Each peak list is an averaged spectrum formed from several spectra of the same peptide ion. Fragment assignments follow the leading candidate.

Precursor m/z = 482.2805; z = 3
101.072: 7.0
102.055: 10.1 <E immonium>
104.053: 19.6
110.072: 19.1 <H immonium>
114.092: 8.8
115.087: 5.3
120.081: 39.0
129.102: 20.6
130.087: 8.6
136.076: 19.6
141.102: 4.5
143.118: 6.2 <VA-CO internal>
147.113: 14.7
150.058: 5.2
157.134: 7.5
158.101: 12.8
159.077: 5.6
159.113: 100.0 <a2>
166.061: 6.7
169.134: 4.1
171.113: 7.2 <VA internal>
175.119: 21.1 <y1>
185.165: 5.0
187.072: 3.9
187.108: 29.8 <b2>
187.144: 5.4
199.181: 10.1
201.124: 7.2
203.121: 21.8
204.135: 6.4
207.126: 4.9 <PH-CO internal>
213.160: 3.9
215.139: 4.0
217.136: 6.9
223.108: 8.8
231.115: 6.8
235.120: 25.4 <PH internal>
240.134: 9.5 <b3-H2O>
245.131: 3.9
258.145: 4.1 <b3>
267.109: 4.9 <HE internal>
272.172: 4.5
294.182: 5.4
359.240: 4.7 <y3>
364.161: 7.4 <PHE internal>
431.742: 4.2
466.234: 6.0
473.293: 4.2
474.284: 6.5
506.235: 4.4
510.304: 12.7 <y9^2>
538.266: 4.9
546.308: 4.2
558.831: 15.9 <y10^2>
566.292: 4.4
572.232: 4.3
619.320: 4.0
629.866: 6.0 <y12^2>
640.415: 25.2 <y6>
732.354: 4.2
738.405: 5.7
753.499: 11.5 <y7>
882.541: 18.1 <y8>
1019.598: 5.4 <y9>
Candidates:
1) SVAAPHELPALLAR (confidence 0.99)
Calculated monoisotopic mass: 1443.8198 Da | Explained intensity: 50% | Stretches of unproven order: S1-V2, P9-L11, L12-A13

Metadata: Sampled organism(s): Escherichia coli. Fragmentation used: HCD.